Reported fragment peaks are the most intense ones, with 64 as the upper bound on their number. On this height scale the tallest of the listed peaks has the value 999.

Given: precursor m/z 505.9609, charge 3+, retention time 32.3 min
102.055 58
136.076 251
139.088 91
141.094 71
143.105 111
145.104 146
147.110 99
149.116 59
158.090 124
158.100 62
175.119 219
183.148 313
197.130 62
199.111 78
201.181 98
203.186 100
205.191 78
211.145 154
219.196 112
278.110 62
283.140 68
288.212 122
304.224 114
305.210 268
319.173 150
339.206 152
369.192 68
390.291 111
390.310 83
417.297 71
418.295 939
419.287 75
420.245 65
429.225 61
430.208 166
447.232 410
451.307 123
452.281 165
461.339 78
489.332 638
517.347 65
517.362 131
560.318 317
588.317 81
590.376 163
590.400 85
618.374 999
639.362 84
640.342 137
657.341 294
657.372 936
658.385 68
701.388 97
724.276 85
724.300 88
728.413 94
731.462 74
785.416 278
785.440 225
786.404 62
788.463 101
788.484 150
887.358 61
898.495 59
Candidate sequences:
1. [+304.2054]-LAEIGAPIQGSR (99%)
PTMs: an iTRAQ 8-plex tag on the N-terminus
Chemical formula: C59[13C]7H114N19[15N]O20
Calculated mass: 1514.8723 Da
Precursor error: -7.6 ppm
Explained intensity: 61%
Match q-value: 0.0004
Order not shown by the fragments: G10-S11
Ions assigned: y1 (175.119); y3 (319.173); y4 (447.232); y5 (560.318); y6 (657.372); y7 (728.413); y8 (785.416); y9 (898.495); b1 (418.295); b2 (489.332); b3 (618.374); b4 (731.462); b5 (788.484); y1-NH3 (158.090); y4-H2O (429.225); y4-NH3 (430.208); y6-H2O (639.362); y6-NH3 (640.342); a2 (461.339); a3 (590.376); internal-PI-CO (183.148); internal-PI (211.145); internal-PIQ (339.206); imm. E (102.055)

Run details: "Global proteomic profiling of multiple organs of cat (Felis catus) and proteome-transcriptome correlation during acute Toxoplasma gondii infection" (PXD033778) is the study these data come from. This sample is of Felis catus origin. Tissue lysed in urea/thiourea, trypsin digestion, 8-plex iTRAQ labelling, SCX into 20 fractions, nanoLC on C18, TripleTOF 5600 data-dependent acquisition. The sample: time: 7 days post-infection. Enzymatic digestion was performed using trypsin. Instrument for these spectra: TripleTOF 5600.